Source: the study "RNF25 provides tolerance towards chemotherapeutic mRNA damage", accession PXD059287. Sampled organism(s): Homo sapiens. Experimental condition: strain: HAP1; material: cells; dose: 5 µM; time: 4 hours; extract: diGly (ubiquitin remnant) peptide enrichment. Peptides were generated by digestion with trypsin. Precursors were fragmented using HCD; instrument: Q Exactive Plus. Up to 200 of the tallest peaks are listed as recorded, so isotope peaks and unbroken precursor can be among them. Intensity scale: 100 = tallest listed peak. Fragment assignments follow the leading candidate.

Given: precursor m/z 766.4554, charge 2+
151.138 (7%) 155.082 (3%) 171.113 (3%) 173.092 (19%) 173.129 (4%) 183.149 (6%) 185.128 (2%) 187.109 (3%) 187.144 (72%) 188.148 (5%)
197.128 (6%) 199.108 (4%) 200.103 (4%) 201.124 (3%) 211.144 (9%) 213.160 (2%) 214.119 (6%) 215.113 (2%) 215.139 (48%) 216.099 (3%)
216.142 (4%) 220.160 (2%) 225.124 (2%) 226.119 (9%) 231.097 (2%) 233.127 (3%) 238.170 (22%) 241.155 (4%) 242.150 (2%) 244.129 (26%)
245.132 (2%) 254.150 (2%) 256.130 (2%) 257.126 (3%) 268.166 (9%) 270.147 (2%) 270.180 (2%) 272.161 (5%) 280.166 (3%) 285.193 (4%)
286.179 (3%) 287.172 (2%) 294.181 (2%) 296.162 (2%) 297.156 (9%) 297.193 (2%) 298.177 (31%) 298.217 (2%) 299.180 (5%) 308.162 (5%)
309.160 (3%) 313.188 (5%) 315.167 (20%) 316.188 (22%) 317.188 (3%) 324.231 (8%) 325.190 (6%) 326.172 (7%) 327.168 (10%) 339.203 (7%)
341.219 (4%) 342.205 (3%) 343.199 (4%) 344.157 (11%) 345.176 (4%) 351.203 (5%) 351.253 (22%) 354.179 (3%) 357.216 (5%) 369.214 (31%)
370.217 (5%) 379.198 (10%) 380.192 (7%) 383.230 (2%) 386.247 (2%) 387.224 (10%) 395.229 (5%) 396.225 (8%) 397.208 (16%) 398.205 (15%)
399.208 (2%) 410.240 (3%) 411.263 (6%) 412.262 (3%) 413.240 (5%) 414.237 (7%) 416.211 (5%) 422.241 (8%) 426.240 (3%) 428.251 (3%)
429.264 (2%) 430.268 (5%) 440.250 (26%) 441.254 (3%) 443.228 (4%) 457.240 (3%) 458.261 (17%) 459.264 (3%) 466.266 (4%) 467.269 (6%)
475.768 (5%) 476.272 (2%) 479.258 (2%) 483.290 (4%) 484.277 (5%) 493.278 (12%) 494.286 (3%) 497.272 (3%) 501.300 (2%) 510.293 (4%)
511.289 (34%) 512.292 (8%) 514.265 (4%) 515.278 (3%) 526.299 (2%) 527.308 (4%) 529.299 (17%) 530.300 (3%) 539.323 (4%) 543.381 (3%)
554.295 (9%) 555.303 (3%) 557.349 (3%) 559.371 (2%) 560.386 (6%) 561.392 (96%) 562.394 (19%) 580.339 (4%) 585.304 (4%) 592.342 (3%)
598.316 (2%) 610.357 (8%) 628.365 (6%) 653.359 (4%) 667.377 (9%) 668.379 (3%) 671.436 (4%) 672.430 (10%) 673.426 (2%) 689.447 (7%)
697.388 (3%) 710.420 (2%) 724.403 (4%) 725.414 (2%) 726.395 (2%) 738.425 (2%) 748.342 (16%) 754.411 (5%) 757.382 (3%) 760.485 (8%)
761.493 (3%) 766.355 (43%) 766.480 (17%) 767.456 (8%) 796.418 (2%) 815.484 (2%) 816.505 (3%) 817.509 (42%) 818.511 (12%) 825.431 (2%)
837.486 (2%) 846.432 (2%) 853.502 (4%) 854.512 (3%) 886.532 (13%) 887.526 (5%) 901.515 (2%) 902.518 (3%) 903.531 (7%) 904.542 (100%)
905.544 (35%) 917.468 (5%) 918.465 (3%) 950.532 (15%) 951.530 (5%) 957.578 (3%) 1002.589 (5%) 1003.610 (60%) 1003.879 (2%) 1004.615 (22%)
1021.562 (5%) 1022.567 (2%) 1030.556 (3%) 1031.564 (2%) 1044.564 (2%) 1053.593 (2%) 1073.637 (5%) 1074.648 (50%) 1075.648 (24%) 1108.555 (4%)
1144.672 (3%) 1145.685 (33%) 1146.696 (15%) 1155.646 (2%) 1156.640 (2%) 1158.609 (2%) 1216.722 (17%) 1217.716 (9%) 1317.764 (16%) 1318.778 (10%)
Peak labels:
  151.138 y1 +K[+4.0251]
  238.170 y2 +S
  351.253 y3 +L
  561.392 y5 +PI
  689.447 y6 +Q
  760.485 y7 +A
  817.509 y8 +G
  904.542 y9 +S
  1003.610 y10 +V
  1074.648 y11 +A
  1145.685 y12 +A
  1216.722 y13 +A
  1317.764 y14 +T
  215.139 b2 +TL
  316.188 b3 +T
  387.224 b4 +A
  458.261 b5 +A
  529.299 b6 +A
  628.365 b7 +V
  220.160 y2-H2O
  543.381 y5-H2O
  671.436 y6-H2O
  672.430 y6-NH3
  886.532 y9-H2O
  197.128 b2-H2O
  298.177 b3-H2O
  369.214 b4-H2O
  440.250 b5-H2O
  511.289 b6-H2O
  610.357 b7-H2O
  697.388 b8-H2O
  754.411 b9-H2O
  187.144 a2
  430.268 a5
  501.300 a6
  155.082 internal-TA-H2O
  171.113 internal-AV
  173.092 internal-TA
  173.129 internal-LS-CO
  183.149 internal-PI-CO
  187.109 internal-VS
  200.103 internal-AQ
  201.124 internal-LS
  211.144 internal-PI
  214.119 internal-AAA
  216.099 internal-SGA
  226.119 internal-QP
  242.150 internal-AAV
  244.129 internal-TAA
  257.126 internal-GAQ
  268.166 internal-LTA-H2O
  286.179 internal-LTA
  297.156 internal-AQP
  313.188 internal-AAAV
  315.167 internal-TAAA
  324.231 internal-PIL
  339.203 internal-QPI
  344.157 internal-SGAQ
  354.179 internal-GAQP
  357.216 internal-LTAA
  410.240 internal-AQPI
  411.263 internal-PILS
  188.148 a2 13C
  216.142 b2 13C
  245.132 internal-TAA 13C
  299.180 b3-H2O 13C
  317.188 b3 13C
  370.217 b4-H2O 13C
  412.262 internal-PILS 13C
  441.254 b5-H2O 13C
  459.264 b5 13C
  512.292 b6-H2O 13C
  530.300 b6 13C
  562.394 y5 13C
  761.493 y7 13C
  818.511 y8 13C
  905.544 y9 13C
  1004.615 y10 13C
  1075.648 y11 13C
  1146.696 y12 13C
  1217.716 y13 13C
  1318.778 y14 13C
Rank 1: TLTAAAVSGAQPILSK[+4.0251] (almost certain)
Modified residues: a SILAC label on K16
Elemental formula: C67H114[2H]4N18O22
Calculated monoisotopic mass: 1530.8919 Da
Cleavages seen: 13 of 15
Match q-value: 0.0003
Species: Homo sapiens
Observed mass: 1530.896 Da
Stretches of unproven order: T1-L2, P12-I13